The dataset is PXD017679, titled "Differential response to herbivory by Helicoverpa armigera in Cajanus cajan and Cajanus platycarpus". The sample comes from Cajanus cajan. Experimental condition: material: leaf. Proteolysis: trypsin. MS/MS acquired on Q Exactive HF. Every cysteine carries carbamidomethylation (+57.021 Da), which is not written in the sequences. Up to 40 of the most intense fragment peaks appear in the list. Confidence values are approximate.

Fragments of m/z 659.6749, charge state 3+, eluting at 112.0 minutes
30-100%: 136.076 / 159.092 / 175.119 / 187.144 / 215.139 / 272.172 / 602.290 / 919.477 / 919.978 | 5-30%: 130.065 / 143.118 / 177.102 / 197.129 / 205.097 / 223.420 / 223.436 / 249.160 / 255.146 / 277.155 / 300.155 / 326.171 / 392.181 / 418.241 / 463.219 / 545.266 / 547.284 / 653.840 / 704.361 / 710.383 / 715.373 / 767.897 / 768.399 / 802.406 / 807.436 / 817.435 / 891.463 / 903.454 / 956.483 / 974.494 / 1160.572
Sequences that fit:
- YLDALAGLWATSLGGSEPR	99%
Molecular formula: C89H137N23O28 | Error: +1.3 ppm | Backbone bonds with an ion: 13 of 18 | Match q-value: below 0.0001 | Source protein: Aminotransferase y4uB (KK1_021684, A0A151TM08) | Protein positions: 110-128
Fragment matches: {"Imm-Y": 136.076, "Imm-W": 159.092, "y1": 175.119, "a2": 249.160, "y2-NH3": 255.146, "y2": 272.172, "b2": 277.155, "int. LDA": 300.155, "b3": 392.181, "b4": 463.219, "y5": 545.266, "y6": 602.290, "b7": 704.361, "y7": 715.373, "y8": 802.406, "y9": 903.454, "y10-H2O": 956.483, "y10": 974.494, "y11": 1160.572}